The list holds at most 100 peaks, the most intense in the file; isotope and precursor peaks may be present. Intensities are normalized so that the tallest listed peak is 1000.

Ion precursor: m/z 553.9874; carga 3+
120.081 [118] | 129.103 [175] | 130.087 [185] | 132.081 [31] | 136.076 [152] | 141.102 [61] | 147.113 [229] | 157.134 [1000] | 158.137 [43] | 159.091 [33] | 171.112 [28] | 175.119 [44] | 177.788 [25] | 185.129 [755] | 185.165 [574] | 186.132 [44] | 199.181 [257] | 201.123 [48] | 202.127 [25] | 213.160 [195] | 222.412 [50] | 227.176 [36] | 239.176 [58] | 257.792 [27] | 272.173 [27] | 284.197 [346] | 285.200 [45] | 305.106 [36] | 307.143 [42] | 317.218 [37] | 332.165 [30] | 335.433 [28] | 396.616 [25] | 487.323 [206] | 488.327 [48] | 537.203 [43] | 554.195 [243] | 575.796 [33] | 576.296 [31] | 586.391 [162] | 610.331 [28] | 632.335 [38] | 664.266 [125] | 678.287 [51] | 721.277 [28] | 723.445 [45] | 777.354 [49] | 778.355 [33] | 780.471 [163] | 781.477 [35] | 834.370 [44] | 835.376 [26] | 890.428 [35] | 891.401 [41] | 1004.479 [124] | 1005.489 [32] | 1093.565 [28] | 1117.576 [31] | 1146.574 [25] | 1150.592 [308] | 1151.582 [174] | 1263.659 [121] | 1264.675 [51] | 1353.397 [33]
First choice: LLIGIGLIERDYER, 0.90
Elemental formula: C75H126N20O22
Calculated mass: 1658.9356 Da
Mass error: +2.9 ppm
Backbone bonds with an ion: 5 of 13
Protein match: Uncharacterized protein (SMACR_04738, A0A8S9A7U0)
Organism: Sordaria macrospora
Precursor neutral mass: 1658.940 Da
Residues the ladder does not order: I3-G4, L7-E13
Assignments:
136.08 imm Y
175.12 y1+
199.18 a2+
227.18 b2+
575.80 y9++
576.30 y9++ 13C
632.34 y10++
1093.57 y8+
1150.59 y9+
1263.66 y10+

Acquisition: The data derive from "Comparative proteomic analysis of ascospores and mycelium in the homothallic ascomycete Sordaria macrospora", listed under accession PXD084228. Species sampled: Sordaria macrospora. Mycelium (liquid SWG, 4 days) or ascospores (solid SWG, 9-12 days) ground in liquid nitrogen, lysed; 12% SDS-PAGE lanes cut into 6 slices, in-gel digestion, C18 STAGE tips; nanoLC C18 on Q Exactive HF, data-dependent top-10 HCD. Conditions of this sample: genotype: wild type; medium: SWG medium. Digestion of the proteins employed trypsin. Instrument: Q Exactive HF (fragmentation by HCD).